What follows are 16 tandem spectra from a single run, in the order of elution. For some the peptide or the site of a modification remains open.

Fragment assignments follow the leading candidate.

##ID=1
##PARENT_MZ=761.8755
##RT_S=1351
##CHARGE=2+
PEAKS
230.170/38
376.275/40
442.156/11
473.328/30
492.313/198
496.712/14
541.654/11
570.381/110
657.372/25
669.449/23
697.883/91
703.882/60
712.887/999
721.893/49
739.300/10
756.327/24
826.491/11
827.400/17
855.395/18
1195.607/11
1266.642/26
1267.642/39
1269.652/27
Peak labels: [(712.89, "parent-H3PO4++"), (492.31, "y7++"), (570.38, "y3"), (376.28, "y1"), (230.17, "tag ion"), (473.33, "y2"), (657.37, "y11++"), (756.33, "b8-H3PO4"), (669.45, "y4"), (855.40, "b9-H3PO4"), (442.16, "b5-H3PO4")]
Peptide: [Acetyl]-S[Phospho]ASGDGTRVPPK[TMT6plex]
Conf.: 95%
Alternatives: [Acetyl]-SAS[Phospho]GDGTRVPPK[TMT6plex], probability 5%

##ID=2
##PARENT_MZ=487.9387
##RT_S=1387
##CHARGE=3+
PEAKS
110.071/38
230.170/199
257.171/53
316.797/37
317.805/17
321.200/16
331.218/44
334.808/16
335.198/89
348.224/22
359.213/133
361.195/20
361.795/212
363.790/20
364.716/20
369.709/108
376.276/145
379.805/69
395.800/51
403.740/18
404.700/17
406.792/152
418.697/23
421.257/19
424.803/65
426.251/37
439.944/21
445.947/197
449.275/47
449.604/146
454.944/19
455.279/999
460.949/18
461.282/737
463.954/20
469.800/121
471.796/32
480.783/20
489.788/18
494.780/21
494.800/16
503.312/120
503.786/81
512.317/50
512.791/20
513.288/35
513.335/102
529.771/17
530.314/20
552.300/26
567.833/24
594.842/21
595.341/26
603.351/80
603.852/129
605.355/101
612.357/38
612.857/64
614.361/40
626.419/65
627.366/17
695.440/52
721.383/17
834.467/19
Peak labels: [(455.28, "parent-H3PO4+++"), (230.17, "tag ion"), (376.28, "y1"), (359.21, "b1"), (503.31, "y7-H3PO4++"), (369.71, "b5-H3PO4++"), (513.34, "y2"), (335.20, "b4++"), (626.42, "y3"), (257.17, "y2++"), (695.44, "y4-H3PO4"), (331.22, "a1"), (110.07, "imm H"), (426.25, "b6-H3PO4++"), (513.29, "b3"), (552.30, "y7++"), (418.70, "b5++"), (348.22, "y4-H3PO4++"), (494.78, "b7-H3PO4++")]
Peptide: [TMT6plex]-EPGRS[Phospho]LHK[TMT6plex]
Conf.: 99%
Alternatives: n/a

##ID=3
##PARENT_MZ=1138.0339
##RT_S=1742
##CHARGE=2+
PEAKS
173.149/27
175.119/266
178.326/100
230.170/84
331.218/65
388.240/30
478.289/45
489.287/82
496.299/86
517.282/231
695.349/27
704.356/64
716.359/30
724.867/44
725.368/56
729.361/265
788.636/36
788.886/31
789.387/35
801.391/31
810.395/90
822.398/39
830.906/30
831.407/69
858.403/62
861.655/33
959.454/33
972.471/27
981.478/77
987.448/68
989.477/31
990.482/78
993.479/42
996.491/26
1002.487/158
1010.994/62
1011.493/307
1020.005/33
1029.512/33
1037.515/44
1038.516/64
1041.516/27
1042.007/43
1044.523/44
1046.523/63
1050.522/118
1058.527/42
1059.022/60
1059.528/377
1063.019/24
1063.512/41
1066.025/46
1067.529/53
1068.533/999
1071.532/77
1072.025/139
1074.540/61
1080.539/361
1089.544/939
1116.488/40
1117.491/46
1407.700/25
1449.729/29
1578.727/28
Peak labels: [(175.12, "y1"), (729.36, "b5"), (517.28, "b3"), (230.17, "tag ion"), (489.29, "a3"), (987.45, "b7"), (331.22, "b1"), (858.40, "b6"), (725.37, "y12-H3PO4++ 13C"), (1117.49, "b8 13C"), (724.87, "y12-H3PO4++"), (1116.49, "b8"), (959.45, "a7"), (830.91, "y14-H3PO4++"), (388.24, "b2")]
Peptide: [TMT6plex]-TGEPDEEEGTFRS[Phospho]SIRR
Conf.: 40%
Alternatives: [TMT6plex]-TGEPDEEEGTFRSS[Phospho]IRR, probability 35%; [TMT6plex]-TGEPDEEEGT[Phospho]FRSSIRR, probability 20%

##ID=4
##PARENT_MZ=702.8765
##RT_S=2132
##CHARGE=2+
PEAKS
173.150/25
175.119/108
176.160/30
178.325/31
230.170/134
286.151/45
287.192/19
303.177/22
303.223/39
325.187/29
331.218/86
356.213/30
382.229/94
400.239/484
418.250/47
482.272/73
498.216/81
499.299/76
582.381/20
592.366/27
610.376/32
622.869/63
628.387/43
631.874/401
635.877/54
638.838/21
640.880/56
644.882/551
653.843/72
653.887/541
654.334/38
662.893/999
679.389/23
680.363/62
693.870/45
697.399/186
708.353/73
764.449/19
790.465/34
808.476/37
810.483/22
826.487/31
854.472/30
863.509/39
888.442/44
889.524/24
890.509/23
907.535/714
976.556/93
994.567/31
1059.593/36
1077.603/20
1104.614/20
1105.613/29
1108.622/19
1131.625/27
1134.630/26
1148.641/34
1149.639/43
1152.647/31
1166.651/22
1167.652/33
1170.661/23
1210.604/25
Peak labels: [(907.54, "y8"), (653.89, "parent-H3PO4++"), (400.24, "b2-H3PO4"), (697.40, "y6"), (230.17, "tag ion"), (175.12, "y1"), (976.56, "y9-H3PO4"), (331.22, "b1"), (498.22, "b2"), (499.30, "y4"), (708.35, "b4"), (482.27, "y4-NH3"), (286.15, "y2-NH3"), (693.87, "parent-H2O++"), (888.44, "b6-H2O"), (303.22, "a1"), (808.48, "b6-H3PO4"), (610.38, "b4-H3PO4"), (325.19, "int. PVQ"), (889.52, "y8-H2O"), (890.51, "y8-NH3"), (679.39, "y6-H2O"), (303.18, "y2"), (810.48, "y7")]
Peptide: [TMT6plex]-TS[Phospho]PLPTPVQR
Conf.: 98%
Alternatives: n/a

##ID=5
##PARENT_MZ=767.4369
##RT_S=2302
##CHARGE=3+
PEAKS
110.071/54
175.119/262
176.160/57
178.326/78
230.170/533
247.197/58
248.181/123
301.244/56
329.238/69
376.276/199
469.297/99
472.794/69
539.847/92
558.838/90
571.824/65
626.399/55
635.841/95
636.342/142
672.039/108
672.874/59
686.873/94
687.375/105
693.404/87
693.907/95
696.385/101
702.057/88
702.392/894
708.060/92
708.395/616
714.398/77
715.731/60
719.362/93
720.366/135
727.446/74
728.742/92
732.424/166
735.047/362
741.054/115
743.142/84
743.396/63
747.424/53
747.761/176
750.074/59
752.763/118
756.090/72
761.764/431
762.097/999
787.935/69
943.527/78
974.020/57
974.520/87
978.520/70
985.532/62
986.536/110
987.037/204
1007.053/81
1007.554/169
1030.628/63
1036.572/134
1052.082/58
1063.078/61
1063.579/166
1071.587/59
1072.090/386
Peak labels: [(762.10, "parent-NH3+++ 13C"), (230.17, "tag ion"), (761.76, "parent-NH3+++"), (175.12, "y1"), (987.04, "y15++ 13C"), (1007.55, "b14++ 13C"), (636.34, "y10++ 13C"), (986.54, "y15++"), (635.84, "y10++"), (1007.05, "b14++"), (714.40, "b9-NH3++"), (727.45, "y6"), (329.24, "b1"), (571.82, "b7-NH3++"), (1030.63, "b6"), (985.53, "y8"), (301.24, "a1"), (626.40, "y5")]
Peptide: [TMT6plex]-VGASK[TMT6plex]EEREETPIQLR
Conf.: 90%
Alternatives: n/a

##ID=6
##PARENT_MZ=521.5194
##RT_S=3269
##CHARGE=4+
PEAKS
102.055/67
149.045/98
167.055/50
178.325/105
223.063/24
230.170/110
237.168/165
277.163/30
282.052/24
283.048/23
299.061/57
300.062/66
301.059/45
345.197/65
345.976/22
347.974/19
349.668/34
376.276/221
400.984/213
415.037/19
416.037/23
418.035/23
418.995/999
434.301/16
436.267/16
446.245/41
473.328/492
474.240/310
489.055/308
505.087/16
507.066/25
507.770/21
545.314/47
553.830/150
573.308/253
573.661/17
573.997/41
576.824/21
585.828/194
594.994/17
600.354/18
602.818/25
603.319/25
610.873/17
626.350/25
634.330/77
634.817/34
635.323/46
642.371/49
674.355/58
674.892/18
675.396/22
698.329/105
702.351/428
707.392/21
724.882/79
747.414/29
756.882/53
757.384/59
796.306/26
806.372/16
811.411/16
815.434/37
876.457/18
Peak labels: [(473.33, "y2"), (702.35, "b4"), (474.24, "b2"), (573.31, "b3"), (376.28, "y1"), (585.83, "y8-H3PO4++"), (237.17, "y2++"), (230.17, "tag ion"), (102.06, "imm E"), (345.20, "b1"), (757.38, "b11-H3PO4++ 13C"), (674.36, "a4"), (756.88, "b11-H3PO4++"), (642.37, "y9-H3PO4++"), (545.31, "a3"), (635.32, "y8++ 13C"), (446.25, "a2"), (815.43, "b5"), (634.82, "y8++"), (796.31, "int. PRIS[Phospho]M[Oxidation]D"), (603.32, "y8-CH4SO++ 13C"), (602.82, "y8-CH4SO++")]
Peptide: [TMT6plex]-DEVELPRIS[Phospho]M[Oxidation]DPK[TMT6plex]
Conf.: 99%
Alternatives: n/a

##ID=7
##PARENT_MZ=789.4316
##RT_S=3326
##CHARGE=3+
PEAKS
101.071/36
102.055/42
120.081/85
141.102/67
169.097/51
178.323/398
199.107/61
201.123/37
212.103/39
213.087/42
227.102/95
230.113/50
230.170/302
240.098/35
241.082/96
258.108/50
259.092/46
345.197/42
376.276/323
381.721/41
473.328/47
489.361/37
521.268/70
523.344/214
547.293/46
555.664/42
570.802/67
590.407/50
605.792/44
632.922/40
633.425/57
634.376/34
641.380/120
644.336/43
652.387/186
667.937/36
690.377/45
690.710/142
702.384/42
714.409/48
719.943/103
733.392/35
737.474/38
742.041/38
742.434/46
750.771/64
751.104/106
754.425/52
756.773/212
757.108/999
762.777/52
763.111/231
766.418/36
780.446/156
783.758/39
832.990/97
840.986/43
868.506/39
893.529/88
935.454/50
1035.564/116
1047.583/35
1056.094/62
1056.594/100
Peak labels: [(376.28, "y1"), (230.17, "tag ion"), (756.77, "parent-H3PO4+++"), (120.08, "imm F"), (633.43, "y7++ 13C"), (590.41, "y3"), (935.45, "b7"), (547.29, "b3"), (345.20, "b1"), (632.92, "y7++"), (783.76, "parent-NH3+++"), (737.47, "y4"), (489.36, "y2"), (766.42, "b11-H3PO4++"), (733.39, "b5")]
Peptide: [TMT6plex]-DTTVSSDS[Phospho]VAK[TMT6plex]FTIK[TMT6plex]
Conf.: 90%
Alternatives: [TMT6plex]-DTTVSS[Phospho]DSVAK[TMT6plex]FTIK[TMT6plex], probability 10%

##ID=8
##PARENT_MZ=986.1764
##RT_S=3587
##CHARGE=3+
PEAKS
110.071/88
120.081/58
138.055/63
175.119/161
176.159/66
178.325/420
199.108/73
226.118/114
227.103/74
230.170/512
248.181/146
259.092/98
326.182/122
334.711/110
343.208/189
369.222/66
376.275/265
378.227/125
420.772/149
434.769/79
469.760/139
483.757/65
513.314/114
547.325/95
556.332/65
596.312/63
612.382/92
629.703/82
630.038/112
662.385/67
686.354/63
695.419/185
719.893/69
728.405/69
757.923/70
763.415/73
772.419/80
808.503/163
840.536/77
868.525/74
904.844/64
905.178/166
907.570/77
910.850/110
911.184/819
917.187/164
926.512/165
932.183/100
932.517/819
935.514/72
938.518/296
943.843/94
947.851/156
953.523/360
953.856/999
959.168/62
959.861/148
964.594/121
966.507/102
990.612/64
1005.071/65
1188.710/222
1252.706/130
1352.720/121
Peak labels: [(953.86, "parent-H3PO4+++ 13C"), (230.17, "tag ion"), (953.52, "parent-H3PO4+++"), (938.52, "a6"), (343.21, "y3"), (695.42, "y7-CH4SO"), (808.50, "y8-CH4SO"), (175.12, "y1"), (1252.71, "y12-CH4SO"), (378.23, "b5-H3PO4++"), (326.18, "y3-NH3"), (513.31, "y5"), (334.71, "b4-H3PO4++"), (966.51, "b6"), (547.33, "b8-H3PO4++"), (612.38, "y6"), (434.77, "b6-H3PO4++"), (907.57, "y9-CH4SO"), (868.53, "b6-H3PO4"), (728.41, "b11-H3PO4++"), (483.76, "b6++"), (596.31, "b8++"), (120.08, "imm F")]
Peptide: [TMT6plex]-RRGS[Phospho]SIPQFTNSPTM[Oxidation]VIM[Oxidation]VGLPAR
Conf.: 80%
Alternatives: [TMT6plex]-RRGSS[Phospho]IPQFTNSPTM[Oxidation]VIM[Oxidation]VGLPAR, probability 10%

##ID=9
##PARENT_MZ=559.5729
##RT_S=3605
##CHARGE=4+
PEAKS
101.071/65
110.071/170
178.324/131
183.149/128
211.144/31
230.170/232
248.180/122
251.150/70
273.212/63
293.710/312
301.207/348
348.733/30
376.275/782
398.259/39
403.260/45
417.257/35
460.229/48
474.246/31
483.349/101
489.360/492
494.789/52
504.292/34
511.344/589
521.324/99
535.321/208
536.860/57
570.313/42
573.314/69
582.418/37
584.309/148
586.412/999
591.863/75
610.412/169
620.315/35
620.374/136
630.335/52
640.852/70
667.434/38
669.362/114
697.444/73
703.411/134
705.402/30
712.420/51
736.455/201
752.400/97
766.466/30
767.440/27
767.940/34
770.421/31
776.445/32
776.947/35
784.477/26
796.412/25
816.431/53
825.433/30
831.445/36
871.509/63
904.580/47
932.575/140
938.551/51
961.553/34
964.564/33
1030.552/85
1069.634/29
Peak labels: [(586.41, "y3"), (376.28, "y1"), (511.34, "b3"), (489.36, "y2"), (301.21, "b1"), (293.71, "y3++"), (230.17, "tag ion"), (535.32, "b9-H3PO4++"), (736.46, "b6-H3PO4"), (110.07, "imm H"), (610.41, "b4"), (584.31, "b9++"), (932.58, "b8-H3PO4"), (620.37, "b11-H3PO4++"), (183.15, "int. PL-CO"), (669.36, "b11++"), (483.35, "a3"), (752.40, "b13-H2O++"), (1030.55, "b8"), (591.86, "b10-H3PO4++"), (697.44, "y4-NH3"), (640.85, "b10++"), (251.15, "int. HL"), (101.07, "imm Q"), (273.21, "a1"), (938.55, "y7-NH3"), (712.42, "b13-H3PO4++"), (398.26, "b2"), (667.43, "b5"), (582.42, "a4"), (776.95, "b14-H3PO4++ 13C"), (504.29, "int. PVHLG"), (776.45, "b14-H3PO4++"), (211.14, "int. PL"), (825.43, "b14++"), (1069.63, "b9-H3PO4"), (784.48, "y5-NH3")]
Peptide: [TMT6plex]-APLVGS[Phospho]PVHLGPSQPLK[TMT6plex]
Conf.: 99%
Alternatives: n/a

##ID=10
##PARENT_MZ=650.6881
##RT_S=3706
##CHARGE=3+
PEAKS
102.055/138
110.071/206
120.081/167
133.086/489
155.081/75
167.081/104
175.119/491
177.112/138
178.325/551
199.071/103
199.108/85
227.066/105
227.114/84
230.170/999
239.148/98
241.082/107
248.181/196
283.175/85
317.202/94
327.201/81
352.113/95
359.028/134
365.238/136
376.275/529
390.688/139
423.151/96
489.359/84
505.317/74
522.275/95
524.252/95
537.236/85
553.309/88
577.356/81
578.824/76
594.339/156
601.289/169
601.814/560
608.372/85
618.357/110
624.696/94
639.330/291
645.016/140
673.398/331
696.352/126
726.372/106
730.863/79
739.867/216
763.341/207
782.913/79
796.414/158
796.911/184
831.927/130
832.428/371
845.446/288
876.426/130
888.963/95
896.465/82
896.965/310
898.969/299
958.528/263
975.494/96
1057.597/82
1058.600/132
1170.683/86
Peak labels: [(230.17, "tag ion"), (175.12, "y1"), (673.40, "y6"), (639.33, "b10++"), (845.45, "y8"), (958.53, "y9"), (739.87, "b12++"), (763.34, "b5-NH3"), (796.91, "b13++ 13C"), (796.41, "b13++"), (645.02, "parent-NH3+++"), (390.69, "b5++"), (876.43, "b6-NH3"), (831.93, "b14++"), (696.35, "b11++"), (975.49, "b7-NH3"), (317.20, "b1"), (553.31, "b8++"), (1170.68, "y11"), (537.24, "b3"), (1057.60, "y10"), (730.86, "b12-H2O++")]
Peptide: [TMT6plex]-SC[Methylthio]ASRLVLGDNSLAIR
Conf.: 99%
Alternatives: n/a

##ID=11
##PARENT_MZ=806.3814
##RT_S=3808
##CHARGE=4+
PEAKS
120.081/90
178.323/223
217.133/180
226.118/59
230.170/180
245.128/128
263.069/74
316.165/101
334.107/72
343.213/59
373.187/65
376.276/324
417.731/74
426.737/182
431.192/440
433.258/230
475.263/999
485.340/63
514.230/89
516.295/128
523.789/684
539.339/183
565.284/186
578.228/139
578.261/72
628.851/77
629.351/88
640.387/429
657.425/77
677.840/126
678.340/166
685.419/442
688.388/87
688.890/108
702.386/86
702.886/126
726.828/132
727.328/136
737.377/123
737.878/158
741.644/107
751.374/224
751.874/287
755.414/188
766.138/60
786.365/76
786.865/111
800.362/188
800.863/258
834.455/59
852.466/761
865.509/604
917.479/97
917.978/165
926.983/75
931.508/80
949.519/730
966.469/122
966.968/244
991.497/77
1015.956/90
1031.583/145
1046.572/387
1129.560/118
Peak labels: [(475.26, "y6++"), (852.47, "y5"), (949.52, "y6"), (523.79, "y7++"), (865.51, "b6-H3PO4"), (685.42, "b4"), (431.19, "int. PFAD"), (640.39, "y3"), (1046.57, "y7"), (376.28, "y1"), (751.87, "b11-H3PO4++ 13C"), (800.86, "b11++ 13C"), (966.97, "b15-H3PO4++ 13C"), (433.26, "b6-H3PO4++"), (751.37, "b11-H3PO4++"), (755.41, "y4"), (800.36, "b11++"), (565.28, "b8-H3PO4++"), (539.34, "y2"), (426.74, "y5++"), (230.17, "tag ion"), (217.13, "int. FP-CO"), (678.34, "b10-H3PO4++ 13C"), (578.23, "int. PFADM[Oxidation]"), (727.33, "b10++ 13C"), (726.83, "b10++"), (245.13, "int. FP"), (677.84, "b10-H3PO4++"), (966.47, "b15-H3PO4++"), (1129.56, "b8-H3PO4"), (316.17, "int. PFA"), (120.08, "imm F"), (931.51, "y6-H2O"), (657.43, "a4"), (263.07, "int. DM[Oxidation]"), (417.73, "y5-H2O++"), (334.11, "int. ADM[Oxidation]"), (373.19, "int. PQF"), (485.34, "b2"), (226.12, "int. PQ"), (343.21, "b4++"), (834.46, "y5-H2O")]
Peptide: [TMT6plex]-VRAEPT[Phospho]PS[Phospho]PQFPFADM[Oxidation]PPPDTYK[TMT6plex]
Conf.: 99%
Alternatives: n/a

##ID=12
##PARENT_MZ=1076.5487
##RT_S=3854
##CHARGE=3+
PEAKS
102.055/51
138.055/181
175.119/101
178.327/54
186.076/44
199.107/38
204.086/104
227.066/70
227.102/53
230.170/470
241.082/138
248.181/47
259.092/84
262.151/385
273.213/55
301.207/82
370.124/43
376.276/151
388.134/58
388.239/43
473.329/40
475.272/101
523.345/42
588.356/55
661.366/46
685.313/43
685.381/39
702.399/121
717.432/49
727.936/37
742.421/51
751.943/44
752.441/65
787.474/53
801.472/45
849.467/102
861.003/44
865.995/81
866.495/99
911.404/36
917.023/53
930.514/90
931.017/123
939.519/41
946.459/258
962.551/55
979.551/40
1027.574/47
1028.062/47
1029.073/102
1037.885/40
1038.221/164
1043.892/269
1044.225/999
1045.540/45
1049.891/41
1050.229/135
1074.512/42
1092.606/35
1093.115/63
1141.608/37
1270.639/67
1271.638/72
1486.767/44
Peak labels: [(230.17, "tag ion"), (262.15, "y2"), (1043.89, "parent-H3PO4+++"), (946.46, "y10"), (931.02, "b13-H3PO4++ 13C"), (702.40, "b5"), (849.47, "b6"), (475.27, "b3"), (175.12, "y1"), (866.50, "b12-H3PO4++ 13C"), (930.51, "b13-H3PO4++"), (301.21, "b1"), (866.00, "b12-H3PO4++"), (1271.64, "y13 13C"), (1270.64, "y13"), (752.44, "b10-H3PO4++ 13C"), (1093.12, "b16-H3PO4++ 13C"), (588.36, "b4"), (962.55, "b7"), (273.21, "a1"), (102.06, "imm E"), (717.43, "b9++"), (801.47, "b11-H3PO4++"), (751.94, "b10-H3PO4++"), (388.24, "b2"), (1074.51, "y11"), (1092.61, "b16-H3PO4++")]
Peptide: [TMT6plex]-ASSLNFLNK[TMT6plex]S[Phospho]VEEPVQPGGTGLSDSR
Conf.: 99%
Alternatives: n/a

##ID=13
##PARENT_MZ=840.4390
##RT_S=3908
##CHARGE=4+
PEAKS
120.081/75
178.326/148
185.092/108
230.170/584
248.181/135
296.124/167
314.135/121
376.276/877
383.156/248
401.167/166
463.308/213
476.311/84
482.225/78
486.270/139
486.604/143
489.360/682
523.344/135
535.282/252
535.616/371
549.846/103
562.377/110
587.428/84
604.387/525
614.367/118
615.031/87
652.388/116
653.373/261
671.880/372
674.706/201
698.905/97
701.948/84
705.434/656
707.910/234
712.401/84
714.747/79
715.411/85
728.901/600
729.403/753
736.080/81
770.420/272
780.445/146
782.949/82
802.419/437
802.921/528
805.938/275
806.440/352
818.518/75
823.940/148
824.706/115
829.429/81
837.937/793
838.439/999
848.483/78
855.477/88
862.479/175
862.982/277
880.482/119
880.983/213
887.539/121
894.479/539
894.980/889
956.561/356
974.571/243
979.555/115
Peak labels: [(838.44, "b10++ 13C"), (894.98, "b11++ 13C"), (376.28, "y1"), (837.94, "b10++"), (729.40, "b8++ 13C"), (489.36, "y2"), (705.43, "y4"), (728.90, "b8++"), (230.17, "tag ion"), (894.48, "b11++"), (802.92, "b9++ 13C"), (604.39, "y3"), (802.42, "b9++"), (671.88, "b7++"), (535.62, "b9+++ 13C"), (535.28, "b9+++"), (974.57, "y7-H3PO4"), (296.12, "int. PSE-H2O"), (401.17, "int. PSES"), (486.60, "b8+++ 13C"), (486.27, "b8+++"), (887.54, "y6-H3PO4"), (314.14, "int. PSE"), (614.37, "b6++"), (185.09, "int. PS"), (549.85, "b5++"), (476.31, "b4++"), (587.43, "b1"), (829.43, "b10-NH3++"), (818.52, "y5"), (120.08, "imm F")]
Peptide: [TMT6plex]-K[TMT6plex]HNLFEDNM[Oxidation]ALPSESVSS[Phospho]LTDLK[TMT6plex]
Conf.: 85%
Alternatives: [TMT6plex]-K[TMT6plex]HNLFEDNM[Oxidation]ALPSESVS[Phospho]SLTDLK[TMT6plex], probability 10%

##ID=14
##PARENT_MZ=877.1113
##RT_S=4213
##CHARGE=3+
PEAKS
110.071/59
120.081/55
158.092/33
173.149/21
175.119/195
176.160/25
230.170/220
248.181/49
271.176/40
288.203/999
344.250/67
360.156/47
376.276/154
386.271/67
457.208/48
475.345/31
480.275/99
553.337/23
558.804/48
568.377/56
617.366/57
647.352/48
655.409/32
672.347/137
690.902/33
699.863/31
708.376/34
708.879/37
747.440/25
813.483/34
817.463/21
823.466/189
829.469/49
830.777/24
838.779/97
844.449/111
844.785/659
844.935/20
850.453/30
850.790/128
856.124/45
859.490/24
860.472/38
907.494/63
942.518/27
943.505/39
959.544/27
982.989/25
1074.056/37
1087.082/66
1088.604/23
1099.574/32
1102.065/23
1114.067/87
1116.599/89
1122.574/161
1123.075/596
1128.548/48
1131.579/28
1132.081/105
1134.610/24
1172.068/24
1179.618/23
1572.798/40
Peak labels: [(288.20, "y2"), (230.17, "tag ion"), (175.12, "y1"), (1122.57, "b18-H3PO4++"), (672.35, "int. PFDVGR"), (844.45, "parent-H3PO4+++"), (480.28, "y8++"), (1116.60, "b8-H3PO4"), (386.27, "b1"), (568.38, "b3-H3PO4"), (120.08, "imm F"), (457.21, "int. PPFD"), (558.80, "b8-H3PO4++"), (647.35, "y5"), (360.16, "int. PFD"), (1572.80, "b12-H3PO4"), (271.18, "y2-NH3"), (860.47, "y7"), (708.88, "y12++ 13C"), (708.38, "y12++"), (158.09, "y1-NH3"), (699.86, "y12-NH3++"), (942.52, "y8-NH3"), (959.54, "y8"), (982.99, "b15-H2O++")]
Peptide: [TMT6plex]-RLS[Phospho]FEASNPPFDVGRPFDLR
Conf.: 60%
Alternatives: [TMT6plex]-RLSFEAS[Phospho]NPPFDVGRPFDLR, probability 25%

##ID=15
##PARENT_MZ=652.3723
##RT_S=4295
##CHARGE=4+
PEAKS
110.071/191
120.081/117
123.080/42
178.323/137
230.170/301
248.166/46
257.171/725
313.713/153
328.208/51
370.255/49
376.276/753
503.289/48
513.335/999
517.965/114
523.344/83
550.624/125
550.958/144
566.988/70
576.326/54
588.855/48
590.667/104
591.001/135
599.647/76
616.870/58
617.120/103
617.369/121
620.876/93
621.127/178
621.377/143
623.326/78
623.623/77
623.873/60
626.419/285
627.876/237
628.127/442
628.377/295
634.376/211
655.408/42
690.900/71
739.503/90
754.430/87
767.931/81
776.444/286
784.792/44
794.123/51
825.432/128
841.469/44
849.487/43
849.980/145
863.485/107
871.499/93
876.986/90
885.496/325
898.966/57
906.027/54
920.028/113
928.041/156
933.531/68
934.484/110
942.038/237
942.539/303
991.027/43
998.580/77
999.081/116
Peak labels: [(513.34, "y2"), (376.28, "y1"), (257.17, "y2++"), (628.13, "parent-H3PO4++++ 13C"), (885.50, "b14-H3PO4++"), (942.54, "b15-H3PO4++ 13C"), (230.17, "tag ion"), (628.38, "parent-H3PO4++++ 13C2"), (776.44, "b12-H3PO4++"), (626.42, "y3"), (627.88, "parent-H3PO4++++"), (942.04, "b15-H3PO4++"), (634.38, "y9-H2O++"), (110.07, "imm H"), (313.71, "y3++"), (849.98, "b13-H3PO4++"), (550.96, "b12+++ 13C"), (825.43, "b12++"), (550.62, "b12+++"), (120.08, "imm F"), (999.08, "b16-H3PO4++ 13C"), (934.48, "b14++"), (739.50, "y4"), (623.33, "b14+++"), (998.58, "b16-H3PO4++"), (599.65, "b13+++"), (898.97, "b13++"), (328.21, "b4-H3PO4++"), (370.26, "y4++"), (991.03, "b15++"), (655.41, "b4-H3PO4")]
Peptide: [TMT6plex]-RVTS[Phospho]IADRLNVDFALIHK[TMT6plex]
Conf.: 70%
Alternatives: [TMT6plex]-RVT[Phospho]SIADRLNVDFALIHK[TMT6plex], probability 20%

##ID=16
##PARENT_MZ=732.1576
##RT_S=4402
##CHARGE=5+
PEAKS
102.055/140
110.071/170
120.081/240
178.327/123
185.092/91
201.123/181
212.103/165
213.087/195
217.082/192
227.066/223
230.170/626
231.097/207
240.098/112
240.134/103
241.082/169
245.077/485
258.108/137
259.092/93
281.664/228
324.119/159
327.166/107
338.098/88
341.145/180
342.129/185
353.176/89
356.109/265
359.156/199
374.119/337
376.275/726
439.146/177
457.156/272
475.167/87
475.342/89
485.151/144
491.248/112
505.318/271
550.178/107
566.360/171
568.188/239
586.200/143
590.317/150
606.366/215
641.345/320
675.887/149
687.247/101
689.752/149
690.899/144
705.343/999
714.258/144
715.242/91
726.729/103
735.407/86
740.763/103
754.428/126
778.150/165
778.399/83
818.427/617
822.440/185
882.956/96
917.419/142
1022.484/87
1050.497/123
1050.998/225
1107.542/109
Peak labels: [(705.34, "b5"), (376.28, "y1"), (230.17, "tag ion"), (818.43, "b6"), (641.35, "b5-CH4SO"), (505.32, "y2"), (120.08, "imm F"), (1051.00, "y16-NH3++"), (606.37, "y3"), (822.44, "y5"), (110.07, "imm H"), (590.32, "b4"), (102.06, "imm E"), (754.43, "b6-CH4SO"), (1050.50, "y16-H2O++"), (491.25, "b3"), (1022.48, "y15-NH3++"), (735.41, "y4")]
Peptide: [TMT6plex]-GM[Oxidation]GVDIIS[Phospho]GSLALGPIHEFHSDEFSETEK[TMT6plex]
Conf.: 35%
Alternatives: [TMT6plex]-GM[Oxidation]GVDIISGSLALGPIHEFHS[Phospho]DEFSETEK[TMT6plex], probability 35%; [TMT6plex]-GM[Oxidation]GVDIISGS[Phospho]LALGPIHEFHSDEFSETEK[TMT6plex], probability 15%

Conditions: Organism of origin: Mus musculus. Sample conditions: strain: C57BL/6J; material: quadriceps muscle; extract: TiO2 phosphopeptide enrichment (acetyl-lysine flow-through); sex: male; mixed groups: young, aged, aged + Corylin, pooled reference. Digestion: trypsin. The experiment used Orbitrap Fusion Lumos as its mass spectrometer.